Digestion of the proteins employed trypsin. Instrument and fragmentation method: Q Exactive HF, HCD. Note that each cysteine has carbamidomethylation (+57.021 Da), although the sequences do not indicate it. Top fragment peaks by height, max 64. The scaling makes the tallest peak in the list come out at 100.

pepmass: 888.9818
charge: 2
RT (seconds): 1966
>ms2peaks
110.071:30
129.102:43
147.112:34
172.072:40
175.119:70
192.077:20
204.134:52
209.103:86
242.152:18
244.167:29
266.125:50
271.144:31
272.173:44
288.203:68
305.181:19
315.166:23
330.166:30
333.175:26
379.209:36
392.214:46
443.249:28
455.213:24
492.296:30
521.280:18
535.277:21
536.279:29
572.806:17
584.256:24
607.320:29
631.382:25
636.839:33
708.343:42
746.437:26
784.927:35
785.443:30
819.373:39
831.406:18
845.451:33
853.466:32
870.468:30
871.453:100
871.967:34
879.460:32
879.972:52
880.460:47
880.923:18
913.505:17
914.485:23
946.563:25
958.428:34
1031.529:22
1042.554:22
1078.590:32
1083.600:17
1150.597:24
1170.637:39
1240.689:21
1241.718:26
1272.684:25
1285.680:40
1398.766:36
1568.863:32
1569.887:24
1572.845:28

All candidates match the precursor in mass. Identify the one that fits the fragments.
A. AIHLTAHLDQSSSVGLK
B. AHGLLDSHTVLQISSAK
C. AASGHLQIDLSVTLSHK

B, namely AHGLLDSHTVLQISSAK. Match counts for b and y ions: 2 for A, 22 for B and 3 for C.

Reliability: high
Marked peaks: 110.071 = imm. H, 129.102 = y(1)-H2O, 147.112 = y(1), 209.103 = b(2), 242.152 = internal-LQ, 266.125 = b(3), 305.181 = y(3), 379.209 = b(4), 392.214 = y(4), 492.296 = b(5), 572.806 = b(11)^2, 607.320 = b(6), 636.839 = b(12)^2, 746.437 = y(7), 784.927 = y(15)^2, 831.406 = b(8), 853.466 = y(16)^2, 879.972 = p-H2O^2, 880.460 = p-NH3^2, 946.563 = y(9), 1031.529 = b(10), 1083.600 = y(10), 1170.637 = y(11), 1272.684 = b(12), 1285.680 = y(12), 1398.766 = y(13), 1568.863 = y(15)